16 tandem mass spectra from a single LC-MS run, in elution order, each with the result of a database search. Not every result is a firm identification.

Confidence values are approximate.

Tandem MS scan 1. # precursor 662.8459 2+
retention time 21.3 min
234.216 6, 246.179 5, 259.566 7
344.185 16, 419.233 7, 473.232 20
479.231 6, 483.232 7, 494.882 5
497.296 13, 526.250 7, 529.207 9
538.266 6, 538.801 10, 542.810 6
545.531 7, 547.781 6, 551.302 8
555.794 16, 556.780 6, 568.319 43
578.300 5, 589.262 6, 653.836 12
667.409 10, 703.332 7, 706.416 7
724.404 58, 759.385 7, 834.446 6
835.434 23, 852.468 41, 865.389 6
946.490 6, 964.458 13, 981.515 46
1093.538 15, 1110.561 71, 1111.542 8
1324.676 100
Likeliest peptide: TLEEQGVAHNVK
Match confidence: almost certain, 99%
Fragment assignments: 246.179: y(2); 344.185: b(3); 473.232: b(4); 483.232: b(9)++; 551.302: y(5)-NH3; 568.319: y(5); 653.836: p-H2O++; 724.404: y(7); 835.434: y(8)-NH3; 852.468: y(8); 981.515: y(9); 1093.538: y(10)-NH3; 1110.561: y(10); 1324.676: p

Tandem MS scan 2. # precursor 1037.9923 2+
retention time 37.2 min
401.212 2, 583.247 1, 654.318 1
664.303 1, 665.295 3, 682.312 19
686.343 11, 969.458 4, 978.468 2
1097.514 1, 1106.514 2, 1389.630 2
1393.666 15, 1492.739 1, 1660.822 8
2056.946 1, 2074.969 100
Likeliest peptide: GGQGDPAVPAQQPADPSTPER
Match confidence: highly likely, 90%
Fragment assignments: 401.212: y(3); 583.247: b(7); 654.318: a(8); 664.303: b(8)-H2O; 682.312: b(8); 686.343: y(6); 969.458: y(9); 978.468: b(11); 1097.514: y(10); 1106.514: b(12); 1389.630: b(15); 1393.666: y(13); 1492.739: y(14); 1660.822: y(16); 2074.969: p

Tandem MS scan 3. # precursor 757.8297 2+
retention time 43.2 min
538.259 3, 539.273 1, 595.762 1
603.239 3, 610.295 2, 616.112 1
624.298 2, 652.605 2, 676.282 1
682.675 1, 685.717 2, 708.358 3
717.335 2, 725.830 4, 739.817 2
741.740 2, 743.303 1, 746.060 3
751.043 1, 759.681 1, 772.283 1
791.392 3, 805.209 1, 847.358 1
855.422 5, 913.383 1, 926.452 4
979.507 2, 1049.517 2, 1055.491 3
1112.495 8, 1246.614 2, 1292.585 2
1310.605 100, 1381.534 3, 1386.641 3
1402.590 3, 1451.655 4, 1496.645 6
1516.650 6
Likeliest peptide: GM(ox)PTGEAM(ox)VAFESR
Match confidence: highly likely, 90%
Fragment assignments: 538.259: y(4); 603.239: PTGEAM(ox) internal; 708.358: y(6); 725.830: p-CH4SO++; 743.303: b(8)-CH4SO; 926.452: y(8); 1055.491: y(9); 1112.495: y(10); 1292.585: y(12)-H2O; 1310.605: y(12)

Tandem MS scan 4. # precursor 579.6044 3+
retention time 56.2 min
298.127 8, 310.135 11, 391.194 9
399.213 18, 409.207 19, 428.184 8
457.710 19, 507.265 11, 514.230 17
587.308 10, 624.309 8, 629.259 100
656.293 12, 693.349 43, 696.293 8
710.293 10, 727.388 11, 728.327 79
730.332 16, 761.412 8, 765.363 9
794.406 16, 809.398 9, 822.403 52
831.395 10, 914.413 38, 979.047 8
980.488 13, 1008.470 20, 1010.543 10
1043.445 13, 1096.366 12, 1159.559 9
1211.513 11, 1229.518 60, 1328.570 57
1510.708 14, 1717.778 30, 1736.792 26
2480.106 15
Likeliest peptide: (pyro)-QPTVVGEEWVDDHSR
Match confidence: almost certain, 99%
Fragment assignments: 310.135: b(3); 391.194: b(4)-H2O; 399.213: y(3); 409.207: b(4); 457.710: y(7)++; 514.230: y(4); 629.259: y(5); 656.293: y(11)-NH3++; 728.327: y(6); 914.413: y(7); 1043.445: y(8); 1211.513: y(10)-H2O; 1229.518: y(10); 1328.570: y(11); 1510.708: y(13)-H2O

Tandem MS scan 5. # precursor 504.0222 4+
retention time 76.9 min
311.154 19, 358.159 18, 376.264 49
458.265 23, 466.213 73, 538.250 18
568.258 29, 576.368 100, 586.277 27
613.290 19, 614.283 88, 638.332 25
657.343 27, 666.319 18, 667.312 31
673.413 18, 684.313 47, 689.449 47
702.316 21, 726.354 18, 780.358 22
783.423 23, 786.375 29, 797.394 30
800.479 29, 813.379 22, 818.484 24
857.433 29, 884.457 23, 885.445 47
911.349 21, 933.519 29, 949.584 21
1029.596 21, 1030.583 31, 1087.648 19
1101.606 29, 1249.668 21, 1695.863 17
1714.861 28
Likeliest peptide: VSLDVNHFAPDELTVKTK
Match confidence: highly likely, 90%
Fragment assignments: 358.159: DEL internal; 576.368: y(5); 689.449: y(6); 800.479: y(7)-H2O; 818.484: y(7); 857.433: y(15)++; 933.519: y(8); 1030.583: y(9); 1101.606: y(10); 1695.863: y(15)-H2O

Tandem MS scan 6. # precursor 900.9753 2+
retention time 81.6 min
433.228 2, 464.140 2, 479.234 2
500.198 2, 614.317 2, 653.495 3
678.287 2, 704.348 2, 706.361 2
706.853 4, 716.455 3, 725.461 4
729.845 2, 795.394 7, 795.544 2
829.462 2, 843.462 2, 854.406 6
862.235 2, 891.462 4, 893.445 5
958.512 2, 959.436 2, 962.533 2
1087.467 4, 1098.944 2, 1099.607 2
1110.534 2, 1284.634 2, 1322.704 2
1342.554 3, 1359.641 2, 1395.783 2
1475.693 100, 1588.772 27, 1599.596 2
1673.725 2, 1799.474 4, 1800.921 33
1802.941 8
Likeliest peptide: LVLPSGM(ox)EELQAQLEK
Match confidence: highly likely, 90%
Fragment assignments: 729.845: y(13)-NH3++; 829.462: y(7); 958.512: y(8); 1284.634: b(12); 1475.693: y(13); 1588.772: y(14); 1800.921: p

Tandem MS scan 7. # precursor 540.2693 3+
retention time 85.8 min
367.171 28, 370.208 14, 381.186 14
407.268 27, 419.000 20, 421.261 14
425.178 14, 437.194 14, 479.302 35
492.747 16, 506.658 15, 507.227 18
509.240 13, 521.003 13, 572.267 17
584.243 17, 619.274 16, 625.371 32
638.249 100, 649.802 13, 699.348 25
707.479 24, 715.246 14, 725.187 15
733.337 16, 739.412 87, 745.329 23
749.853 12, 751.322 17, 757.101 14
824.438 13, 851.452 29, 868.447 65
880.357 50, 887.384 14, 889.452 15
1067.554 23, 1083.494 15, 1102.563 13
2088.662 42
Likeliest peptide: SHGPGSDLENFALFK
Match confidence: highly likely, 90%
Fragment assignments: 367.171: b(8)-H2O++; 370.208: y(6)++; 407.268: y(3); 625.371: y(5); 638.249: b(7); 733.337: b(8)-H2O; 739.412: y(6); 751.322: b(8); 868.447: y(7); 880.357: b(9)

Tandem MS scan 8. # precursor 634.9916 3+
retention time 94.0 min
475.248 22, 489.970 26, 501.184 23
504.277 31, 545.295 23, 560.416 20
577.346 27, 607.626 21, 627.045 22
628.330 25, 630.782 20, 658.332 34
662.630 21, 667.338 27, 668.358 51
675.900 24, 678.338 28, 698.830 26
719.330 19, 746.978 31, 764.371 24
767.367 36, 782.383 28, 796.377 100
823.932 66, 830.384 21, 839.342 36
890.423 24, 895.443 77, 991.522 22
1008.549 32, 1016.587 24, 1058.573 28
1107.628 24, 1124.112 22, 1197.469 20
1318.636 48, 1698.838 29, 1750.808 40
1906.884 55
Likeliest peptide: EKPPGASVELVEYLESR
Match confidence: highly likely, 90%
Fragment assignments: 504.277: y(4); 545.295: b(11)-H2O++; 667.338: b(7); 796.377: y(6); 895.443: b(9); 991.522: b(10)-NH3; 1008.549: b(10)

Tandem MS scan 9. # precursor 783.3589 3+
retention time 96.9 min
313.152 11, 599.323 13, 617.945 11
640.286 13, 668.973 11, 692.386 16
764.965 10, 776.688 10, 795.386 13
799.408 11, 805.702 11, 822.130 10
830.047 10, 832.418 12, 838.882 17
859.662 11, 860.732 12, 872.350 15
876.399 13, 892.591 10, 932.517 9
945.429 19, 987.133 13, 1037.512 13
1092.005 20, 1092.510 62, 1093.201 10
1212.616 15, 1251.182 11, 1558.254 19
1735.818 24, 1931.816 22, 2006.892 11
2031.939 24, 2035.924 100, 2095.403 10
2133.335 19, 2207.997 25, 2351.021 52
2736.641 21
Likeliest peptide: NKKDILNPDSSM(ox)ETSPDFFF
Match confidence: highly likely, 90%
Fragment assignments: 313.152: y(2); 795.386: b(14)++; 838.882: b(15)++; 1092.005: b(19)++; 1212.616: b(11); 2035.924: b(18)

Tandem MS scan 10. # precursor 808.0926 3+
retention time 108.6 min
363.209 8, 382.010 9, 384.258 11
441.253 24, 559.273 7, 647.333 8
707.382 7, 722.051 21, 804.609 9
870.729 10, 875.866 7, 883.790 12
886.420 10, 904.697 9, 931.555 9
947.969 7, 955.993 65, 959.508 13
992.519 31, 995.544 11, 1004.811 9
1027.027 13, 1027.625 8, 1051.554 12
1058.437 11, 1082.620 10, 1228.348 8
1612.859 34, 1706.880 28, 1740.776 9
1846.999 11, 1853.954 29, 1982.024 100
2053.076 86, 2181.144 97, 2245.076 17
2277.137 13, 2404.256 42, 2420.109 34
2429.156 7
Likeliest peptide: GALQAAGFQLNEQLYQM(ox)IVRR
Match confidence: highly likely, 90%
Fragment assignments: 441.253: b(5); 955.993: y(15)++; 1027.027: y(17)++; 1706.880: y(13); 1853.954: y(14); 1982.024: y(16); 2053.076: y(17); 2181.144: y(18); 2277.137: y(19)-NH3

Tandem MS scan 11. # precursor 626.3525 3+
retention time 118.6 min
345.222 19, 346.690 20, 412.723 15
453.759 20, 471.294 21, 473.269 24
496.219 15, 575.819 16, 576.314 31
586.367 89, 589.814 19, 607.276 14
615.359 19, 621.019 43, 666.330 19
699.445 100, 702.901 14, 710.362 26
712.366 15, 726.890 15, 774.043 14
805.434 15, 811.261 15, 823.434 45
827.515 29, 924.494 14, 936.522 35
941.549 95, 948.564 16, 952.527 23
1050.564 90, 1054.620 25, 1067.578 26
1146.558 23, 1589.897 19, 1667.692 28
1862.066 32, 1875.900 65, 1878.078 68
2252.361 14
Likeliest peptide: RDSHLTLLNQLLQGLR
Match confidence: highly likely, 90%
Fragment assignments: 345.222: y(3); 496.219: b(4); 586.367: y(5); 589.814: b(10)++; 699.445: y(6); 702.901: b(12)++; 710.362: b(6); 805.434: b(7)-H2O; 823.434: b(7); 827.515: y(7); 936.522: b(8); 941.549: y(8); 1050.564: b(9); 1054.620: y(9); 1589.897: b(14)

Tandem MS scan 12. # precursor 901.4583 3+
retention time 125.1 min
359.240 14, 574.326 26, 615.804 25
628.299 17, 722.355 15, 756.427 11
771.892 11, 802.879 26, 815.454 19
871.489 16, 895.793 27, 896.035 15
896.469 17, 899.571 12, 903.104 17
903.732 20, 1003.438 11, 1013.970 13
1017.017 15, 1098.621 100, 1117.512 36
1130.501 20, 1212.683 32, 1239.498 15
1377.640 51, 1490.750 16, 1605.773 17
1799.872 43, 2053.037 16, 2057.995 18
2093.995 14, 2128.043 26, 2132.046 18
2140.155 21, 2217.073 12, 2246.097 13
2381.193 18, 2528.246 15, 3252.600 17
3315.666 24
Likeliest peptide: NREEVIFDNLM(ox)LNPVSQLSQAIR
Match confidence: highly likely, 90%
Fragment assignments: 359.240: y(3); 574.326: y(5); 615.804: b(10)++; 628.299: b(5); 802.879: b(13)++; 815.454: y(7); 895.793: p-NH3+++; 1098.621: y(10); 1117.512: b(9); 1212.683: y(11); 1377.640: b(11); 1490.750: b(12); 2528.246: b(22)

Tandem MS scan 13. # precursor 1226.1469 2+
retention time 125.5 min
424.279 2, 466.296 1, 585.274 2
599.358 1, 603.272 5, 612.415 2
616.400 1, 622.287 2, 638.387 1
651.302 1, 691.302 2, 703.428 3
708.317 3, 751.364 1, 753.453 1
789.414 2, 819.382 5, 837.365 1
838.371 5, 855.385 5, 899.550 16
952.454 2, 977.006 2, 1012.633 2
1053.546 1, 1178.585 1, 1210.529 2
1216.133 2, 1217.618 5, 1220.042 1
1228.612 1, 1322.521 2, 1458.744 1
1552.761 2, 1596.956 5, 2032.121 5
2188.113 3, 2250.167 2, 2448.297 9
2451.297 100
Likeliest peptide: EQYSISFPESSAIIPVSGITVVK
Match confidence: highly likely, 90%
Fragment assignments: 603.272: b(5)-H2O; 616.400: y(6); 691.302: b(6)-NH3; 703.428: y(7); 708.317: b(6); 837.365: b(7)-H2O; 838.371: b(7)-NH3; 855.385: b(7); 899.550: y(9); 1012.633: y(10); 1217.618: p-NH3++; 1552.761: b(14); 2188.113: b(21)-H2O; 2451.297: p

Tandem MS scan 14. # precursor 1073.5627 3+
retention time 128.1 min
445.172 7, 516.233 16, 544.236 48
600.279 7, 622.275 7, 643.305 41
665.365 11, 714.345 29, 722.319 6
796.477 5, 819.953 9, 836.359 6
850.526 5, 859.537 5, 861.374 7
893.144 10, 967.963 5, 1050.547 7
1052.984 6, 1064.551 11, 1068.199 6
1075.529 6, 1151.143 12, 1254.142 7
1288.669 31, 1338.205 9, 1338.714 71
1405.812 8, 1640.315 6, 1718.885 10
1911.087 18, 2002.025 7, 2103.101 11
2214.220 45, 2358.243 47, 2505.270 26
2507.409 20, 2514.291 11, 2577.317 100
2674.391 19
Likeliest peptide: (pyro)-QGEFVVAM(ox)GSPFALQNTITSGIVSSAQRPAR
Match confidence: about even, 60%
Fragment assignments: 445.172: b(4); 544.236: b(5); 643.305: b(6); 665.365: y(13)++; 714.345: b(7); 861.374: b(8); 1050.547: y(20)-NH3++; 1288.669: y(25)++; 1338.205: y(26)++; 2214.220: y(21); 2358.243: y(23); 2505.270: y(24)

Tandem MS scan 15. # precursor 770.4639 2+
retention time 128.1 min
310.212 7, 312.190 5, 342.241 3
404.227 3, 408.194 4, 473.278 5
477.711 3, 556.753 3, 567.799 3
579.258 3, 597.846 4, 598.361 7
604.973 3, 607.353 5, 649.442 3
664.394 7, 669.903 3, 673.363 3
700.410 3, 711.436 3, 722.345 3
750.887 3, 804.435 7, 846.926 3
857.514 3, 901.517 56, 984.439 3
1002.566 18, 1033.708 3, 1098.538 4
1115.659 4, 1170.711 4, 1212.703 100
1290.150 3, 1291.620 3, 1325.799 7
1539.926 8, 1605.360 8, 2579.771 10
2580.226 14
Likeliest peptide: ITIPITPAFLGQLR
Match confidence: highly likely, 90%
Fragment assignments: 310.212: b(3)-H2O; 312.190: TIP internal; 473.278: y(4); 597.846: y(11)-H2O++; 901.517: y(8); 1002.566: y(9); 1115.659: y(10); 1212.703: y(11); 1325.799: y(12); 1539.926: p

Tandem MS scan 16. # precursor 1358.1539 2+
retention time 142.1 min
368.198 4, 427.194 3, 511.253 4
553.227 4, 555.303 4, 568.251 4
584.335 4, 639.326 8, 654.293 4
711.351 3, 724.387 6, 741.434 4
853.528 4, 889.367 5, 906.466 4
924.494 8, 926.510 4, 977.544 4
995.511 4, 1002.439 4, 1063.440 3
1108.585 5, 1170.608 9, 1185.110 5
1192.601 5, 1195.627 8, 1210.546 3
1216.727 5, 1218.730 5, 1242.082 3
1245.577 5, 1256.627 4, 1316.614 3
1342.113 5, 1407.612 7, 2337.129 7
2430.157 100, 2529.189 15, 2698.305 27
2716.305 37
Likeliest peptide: SVVPGGGAVEAALSIYLENYATSM(ox)GSR
Match confidence: highly likely, 90%
Fragment assignments: 654.293: y(6); 724.387: b(9); 906.466: b(11)-H2O; 924.494: b(11); 995.511: b(12); 1002.439: y(9); 1108.585: b(13); 1195.627: b(14); 1256.627: y(25)-NH3++; 1407.612: y(12); 2430.157: y(24); 2529.189: y(25)

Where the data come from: The sample derives from Homo sapiens. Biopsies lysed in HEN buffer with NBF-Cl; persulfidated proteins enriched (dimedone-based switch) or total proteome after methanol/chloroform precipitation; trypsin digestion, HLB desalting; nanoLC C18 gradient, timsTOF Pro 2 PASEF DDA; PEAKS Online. Experimental condition: material: esophageal biopsy. The sample was digested using trypsin. The peptides were measured on timsTOF Pro 2.